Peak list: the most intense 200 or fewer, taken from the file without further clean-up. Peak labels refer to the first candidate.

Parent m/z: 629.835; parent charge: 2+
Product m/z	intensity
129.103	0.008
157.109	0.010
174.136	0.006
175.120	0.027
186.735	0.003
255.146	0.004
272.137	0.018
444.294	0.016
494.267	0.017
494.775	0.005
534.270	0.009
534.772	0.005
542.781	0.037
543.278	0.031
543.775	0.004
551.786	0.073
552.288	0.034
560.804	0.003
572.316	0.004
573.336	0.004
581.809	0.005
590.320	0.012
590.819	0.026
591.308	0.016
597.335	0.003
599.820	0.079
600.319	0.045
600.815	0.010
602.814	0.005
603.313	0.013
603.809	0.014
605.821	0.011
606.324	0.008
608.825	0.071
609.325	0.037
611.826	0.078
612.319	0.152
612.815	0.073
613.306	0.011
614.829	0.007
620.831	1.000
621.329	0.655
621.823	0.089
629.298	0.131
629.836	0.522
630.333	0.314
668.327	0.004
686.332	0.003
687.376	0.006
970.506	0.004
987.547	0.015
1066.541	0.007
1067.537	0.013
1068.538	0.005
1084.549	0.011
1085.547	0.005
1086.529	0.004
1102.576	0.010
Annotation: 157.109 = y1-H2O | 175.120 = y1 | 272.137 = b2 | 444.294 = y4 | 494.267 = y9 2+ | 534.270 = b10-NH3 2+ | 534.772 = b10-NH3 2+ isotope | 542.781 = b10 2+ | 543.278 = b10 2+ isotope | 543.775 = b10 2+ 2nd isotope | 551.786 = y10 2+ | 552.288 = y10 2+ isotope | 573.336 = y5 | 620.831 = precursor-H2O 2+ | 621.329 = precursor-H2O 2+ isotope | 629.836 = precursor 2+ | 630.333 = precursor 2+ isotope | 668.327 = b6-H2O | 686.332 = b6 | 687.376 = y6 | 970.506 = y9-NH3 | 1066.541 = b10-H2O | 1084.549 = b10 | 1085.547 = b10 isotope
Sequence: RDGSRNEVAVR
Chance of being right: 0.90
Modified residues: none
Elemental formula: C49H87N21O18
Monoisotopic mass: 1257.6538 Da
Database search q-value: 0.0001
Residues the ladder does not order: G3-R5, V8-V10

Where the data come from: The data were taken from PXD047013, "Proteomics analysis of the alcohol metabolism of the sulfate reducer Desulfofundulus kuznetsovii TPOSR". The sample under study is from Desulfofundulus sp. TPOSR. The sample: strain: TPOSR (DSM 110707); genome: GCF_011393055.1; material: cells; treatment: lactate (20 mM) as electron donor; time: mid-exponential phase. Proteins were subjected to digestion with trypsin. The mass spectrometer used was Orbitrap Exploris 480, with HCD as the fragmentation method.